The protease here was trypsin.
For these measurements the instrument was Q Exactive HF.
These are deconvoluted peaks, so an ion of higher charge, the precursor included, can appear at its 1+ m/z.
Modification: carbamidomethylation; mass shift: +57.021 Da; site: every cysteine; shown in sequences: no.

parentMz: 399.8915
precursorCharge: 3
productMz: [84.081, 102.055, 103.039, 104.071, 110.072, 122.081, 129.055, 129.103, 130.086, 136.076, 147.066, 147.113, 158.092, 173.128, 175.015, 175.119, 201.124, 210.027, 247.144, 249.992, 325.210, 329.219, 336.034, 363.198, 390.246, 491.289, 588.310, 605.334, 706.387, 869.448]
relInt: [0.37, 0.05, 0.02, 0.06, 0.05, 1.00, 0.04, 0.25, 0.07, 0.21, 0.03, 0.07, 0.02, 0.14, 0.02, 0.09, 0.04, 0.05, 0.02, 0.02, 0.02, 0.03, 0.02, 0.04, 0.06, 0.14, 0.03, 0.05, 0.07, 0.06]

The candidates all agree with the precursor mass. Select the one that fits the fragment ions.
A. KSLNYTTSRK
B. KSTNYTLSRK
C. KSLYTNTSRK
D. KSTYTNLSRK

C, namely KSLYTNTSRK. The matched b and y ions number 5 for A, 2 for B, 7 for C and 2 for D.

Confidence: very high
Fragment matches: y1 = 147.113, y3 = 390.246, y4 = 491.289, y5 = 605.334, y6 = 706.387, y7 = 869.448, b3 = 329.219, y1-H2O = 129.103, y1-NH3 = 130.086, y5-NH3 = 588.310, K-NH3 immonium = 84.081, Y immonium = 136.076